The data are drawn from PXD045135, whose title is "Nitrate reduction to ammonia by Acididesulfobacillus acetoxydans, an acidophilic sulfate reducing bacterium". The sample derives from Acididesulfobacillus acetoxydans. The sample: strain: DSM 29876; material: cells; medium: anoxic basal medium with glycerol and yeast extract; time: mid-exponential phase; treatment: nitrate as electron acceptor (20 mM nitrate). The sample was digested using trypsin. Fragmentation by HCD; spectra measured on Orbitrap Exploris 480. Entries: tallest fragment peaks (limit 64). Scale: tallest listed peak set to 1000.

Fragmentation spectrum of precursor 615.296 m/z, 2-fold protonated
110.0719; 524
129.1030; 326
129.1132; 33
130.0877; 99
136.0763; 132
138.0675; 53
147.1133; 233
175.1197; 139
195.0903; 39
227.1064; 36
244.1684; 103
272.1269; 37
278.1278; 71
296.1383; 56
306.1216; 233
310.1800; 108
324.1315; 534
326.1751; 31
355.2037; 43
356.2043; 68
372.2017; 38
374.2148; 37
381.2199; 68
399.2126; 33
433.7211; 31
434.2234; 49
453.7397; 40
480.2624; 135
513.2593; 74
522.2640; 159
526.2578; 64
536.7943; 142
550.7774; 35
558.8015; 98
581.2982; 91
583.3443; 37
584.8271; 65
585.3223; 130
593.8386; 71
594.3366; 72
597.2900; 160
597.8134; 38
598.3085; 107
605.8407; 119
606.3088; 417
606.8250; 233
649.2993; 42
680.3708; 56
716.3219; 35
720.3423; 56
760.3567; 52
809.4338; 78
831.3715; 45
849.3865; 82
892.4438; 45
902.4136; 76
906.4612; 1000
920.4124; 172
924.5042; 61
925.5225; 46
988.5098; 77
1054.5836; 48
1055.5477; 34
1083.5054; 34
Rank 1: EGHPEVAEAYK - 0.99
Bond coverage: 9 of 10
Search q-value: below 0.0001
Protein: Ferritin- like diiron domain protein (DEACI_0288, A0A8S0WDX7)
Protein positions: 86-96
Organism: Acididesulfobacillus acetoxydans
Observed mass: 1228.577 Da
Residues the ladder does not order: P4-E5
What each peak is: 110.0719 (immonium H), 129.1030 (y1-H2O), 130.0877 (y1-NH3), 136.0763 (immonium Y), 147.1133 (y1), 195.0903 (int(GH)), 227.1064 (int(PE)), 272.1269 (int(AEA)), 296.1383 (a3), 306.1216 (b3-H2O), 310.1800 (y2), 324.1315 (b3), 326.1751 (int(PEV)), 381.2199 (y3), 453.7397 (y8++), 513.2593 (y9-H2O++), 522.2640 (y9++), 526.2578 (int(PEVAE)), 550.7774 (y10++), 581.2982 (y5), 597.2900 (int(PEVAEA)), 649.2993 (b6), 680.3708 (y6), 720.3423 (b7), 831.3715 (b8-H2O), 849.3865 (b8), 902.4136 (b9-H2O), 906.4612 (y8), 920.4124 (b9), 1083.5054 (y10-NH3)